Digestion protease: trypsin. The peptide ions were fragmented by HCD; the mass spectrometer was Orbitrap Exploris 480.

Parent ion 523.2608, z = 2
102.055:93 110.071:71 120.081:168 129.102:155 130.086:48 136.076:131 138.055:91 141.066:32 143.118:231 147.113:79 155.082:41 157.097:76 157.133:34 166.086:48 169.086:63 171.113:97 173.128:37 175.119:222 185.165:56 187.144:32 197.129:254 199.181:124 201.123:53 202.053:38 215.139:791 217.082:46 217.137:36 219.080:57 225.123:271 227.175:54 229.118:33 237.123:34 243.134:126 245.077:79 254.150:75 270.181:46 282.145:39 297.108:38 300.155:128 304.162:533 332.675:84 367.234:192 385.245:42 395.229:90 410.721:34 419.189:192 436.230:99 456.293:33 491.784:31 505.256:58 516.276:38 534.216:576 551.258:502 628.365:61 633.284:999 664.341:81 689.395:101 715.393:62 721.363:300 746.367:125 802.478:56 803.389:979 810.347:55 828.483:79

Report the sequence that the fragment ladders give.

The neutral mass of the precursor (m/z 523.2608, 2+) is 1044.507 Da.

y ladder as read from the C-terminus, with water plus a proton (19.018) as the base:
y1 175.119: +156.101 = R
y2 304.162: +129.043 = E
y3 419.189: +115.027 = D
y4 534.216: +115.027 = D
y5 633.284: +99.068 = V
y6 746.367: +113.083 = L/I
y7 803.389: +57.022 = G
Whole peptide (MH+) minus the last y ion: 242.13 = a gap, perhaps E + L/I, or K + N

With a proton (1.007) as the starting point, the b ladder from the N-terminus reads:
b2 243.134: +242.127 = a gap, perhaps E + L/I, or K + N
b3 300.155: +57.021 = G

Reading, N- to C-terminus: (242.127 Da)GLVDDER (unresolved stretches are given as masses). L stands for leucine or isoleucine, which have the same mass.

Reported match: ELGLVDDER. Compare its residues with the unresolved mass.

EL accounts for the 242.127 gap (calc. 242.127).
Total: 1044.509 Da calculated, 1044.507 Da from the precursor.

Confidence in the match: 99%
Labelled peaks: y1 175.119 | y2 304.162 | y3 419.189 | y4 534.216 | y5 633.284 | y6 746.367 | y7 803.389 | b2 243.134 | b3 300.155 | b2-18 225.123 | b3-18 282.145 | b4-18 395.229 | a1 102.055 | a2 215.139 | int LG-28 143.118 | int LG 171.113 | int DE-28 217.082 | int DE 245.077 | int GLV 270.181